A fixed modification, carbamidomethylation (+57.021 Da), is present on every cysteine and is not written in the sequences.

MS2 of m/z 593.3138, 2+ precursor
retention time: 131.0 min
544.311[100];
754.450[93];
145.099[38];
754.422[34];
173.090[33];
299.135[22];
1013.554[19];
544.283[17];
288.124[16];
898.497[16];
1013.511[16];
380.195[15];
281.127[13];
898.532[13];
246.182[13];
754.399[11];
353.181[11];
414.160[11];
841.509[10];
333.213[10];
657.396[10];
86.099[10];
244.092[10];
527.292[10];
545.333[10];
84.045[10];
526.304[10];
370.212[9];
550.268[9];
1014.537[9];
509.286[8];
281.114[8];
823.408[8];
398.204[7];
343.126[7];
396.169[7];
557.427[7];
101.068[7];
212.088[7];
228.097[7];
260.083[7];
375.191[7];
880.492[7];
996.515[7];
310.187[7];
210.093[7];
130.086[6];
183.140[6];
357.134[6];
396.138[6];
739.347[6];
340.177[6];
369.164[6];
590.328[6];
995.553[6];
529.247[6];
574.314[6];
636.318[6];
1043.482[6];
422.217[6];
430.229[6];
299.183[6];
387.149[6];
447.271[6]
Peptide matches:
* TADGSPLPNSVK	99%
Elemental formula: C50H84N14O19; Monoisotopic mass: 1184.6037 Da; Precursor error: +7.9 ppm; Matched intensity: 59%; Bond coverage: 9 of 11; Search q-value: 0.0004; Residues whose order the peaks leave open: T1-A2, V11-K12
Peak labels:
y5: 544.311
y7: 754.450
a2: 145.099
b2: 173.090
internal PNS: 299.135
b3: 288.124
y9: 898.497
y10: 1013.511
internal PNS-H2O: 281.127
y2: 246.182
b5-H2O: 414.160
y8: 841.509
y3: 333.213
y6: 657.396
imm L/I: 86.099
internal ADG: 244.092
y5-NH3: 527.292
y5-H2O: 526.304
internal PNSV: 398.204
y9-H2O: 880.492
y10-NH3: 996.515
y1-NH3: 130.086
b8: 739.347
y10-H2O: 995.553
y4-NH3: 430.229
y4: 447.271

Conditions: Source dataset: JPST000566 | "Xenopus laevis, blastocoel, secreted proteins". The analysed material came from Xenopus laevis. The peptides come from proteins digested with trypsin.